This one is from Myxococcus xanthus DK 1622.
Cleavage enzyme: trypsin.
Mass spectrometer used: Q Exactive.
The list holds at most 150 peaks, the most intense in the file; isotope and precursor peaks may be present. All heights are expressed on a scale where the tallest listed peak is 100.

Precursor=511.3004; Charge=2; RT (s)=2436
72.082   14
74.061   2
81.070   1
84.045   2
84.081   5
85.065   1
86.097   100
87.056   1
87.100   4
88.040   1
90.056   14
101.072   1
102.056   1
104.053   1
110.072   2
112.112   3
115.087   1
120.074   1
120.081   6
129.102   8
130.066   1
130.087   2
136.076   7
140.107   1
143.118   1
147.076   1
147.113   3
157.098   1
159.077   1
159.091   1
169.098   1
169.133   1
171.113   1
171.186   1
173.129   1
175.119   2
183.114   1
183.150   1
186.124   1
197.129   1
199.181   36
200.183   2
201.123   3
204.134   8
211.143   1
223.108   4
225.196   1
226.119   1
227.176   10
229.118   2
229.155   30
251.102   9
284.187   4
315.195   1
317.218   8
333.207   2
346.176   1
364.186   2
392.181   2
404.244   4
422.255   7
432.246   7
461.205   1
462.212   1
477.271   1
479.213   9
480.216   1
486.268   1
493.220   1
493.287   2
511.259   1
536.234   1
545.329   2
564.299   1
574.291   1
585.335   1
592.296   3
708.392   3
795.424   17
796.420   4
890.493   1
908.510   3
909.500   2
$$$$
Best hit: ILSYIDIGK
Probability correct: 99%
Intensity explained: 68%
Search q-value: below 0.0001
Source protein: Aldehyde dehydrogenase family protein (MXAN_5040, Q1D2C8)
Order not fixed by the main ion series: none
Peak labels: 84.081 (K-NH3 immonium), 86.097 (L/I immonium), 87.100 (L/I immonium M+1), 88.040 (D immonium), 129.102 (y1-H2O), 130.087 (y1-NH3), 136.076 (Y immonium), 143.118 (int. IG-CO), 147.113 (y1), 171.113 (int. IG), 173.129 (int. LS-CO), 183.114 (int. LS-H2O), 186.124 (y2-H2O), 199.181 (a2), 200.183 (a2 M+1), 201.123 (int. LS), 204.134 (y2), 223.108 (int. SY-CO), 227.176 (b2), 229.118 (int. ID), 251.102 (int. SY), 317.218 (y3), 346.176 (int. LSY-H2O), 364.186 (int. LSY), 392.181 (int. YID), 432.246 (y4), 477.271 (b4), 479.213 (int. SYID), 480.216 (int. SYID M+1), 545.329 (y5), 708.392 (y6), 795.424 (y7), 890.493 (y8-H2O), 908.510 (y8)